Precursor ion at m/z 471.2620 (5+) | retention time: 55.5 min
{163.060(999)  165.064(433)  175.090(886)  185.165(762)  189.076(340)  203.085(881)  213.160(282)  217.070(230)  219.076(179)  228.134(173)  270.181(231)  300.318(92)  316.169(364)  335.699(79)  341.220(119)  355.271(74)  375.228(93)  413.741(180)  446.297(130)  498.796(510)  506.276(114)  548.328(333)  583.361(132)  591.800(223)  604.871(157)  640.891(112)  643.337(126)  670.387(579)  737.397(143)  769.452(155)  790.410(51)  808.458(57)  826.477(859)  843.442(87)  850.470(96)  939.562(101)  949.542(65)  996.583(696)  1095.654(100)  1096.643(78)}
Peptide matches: {"QNHFTSARMALVGLGVSHSVLK": "good, 90%"}
PTMs: none
Chemical formula: C103H170N32O29S
Theoretical neutral mass: 2351.2532 Da
Precursor error: +8.7 ppm
Bonds covered: 9 of 21
Peptide ends: one end was not made by the enzyme
Order not shown by the fragments: Q1-A10, S19-K22
Peak labels: 446.297 = y4 | 583.361 = y5 | 670.387 = y6 | 335.699 = y6²⁺ | 769.452 = y7 | 826.477 = y8 | 413.741 = y8²⁺ | 939.562 = y9 | 996.583 = y10 | 498.796 = y10²⁺ | 1095.654 = y11 | 548.328 = y11²⁺ | 604.871 = y12²⁺ | 228.134 = internal GLG | 270.181 = internal LVG | 316.169 = internal MAL | 341.220 = internal ALVG

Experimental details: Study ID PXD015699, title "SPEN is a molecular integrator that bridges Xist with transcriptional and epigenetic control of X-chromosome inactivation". Source organism: Mus musculus. Sample conditions: material: nuclear extract; extract: GFP-trap immunoprecipitate. Digested with trypsin. For these measurements the instrument was Q Exactive HF-X and fragmentation was done by HCD.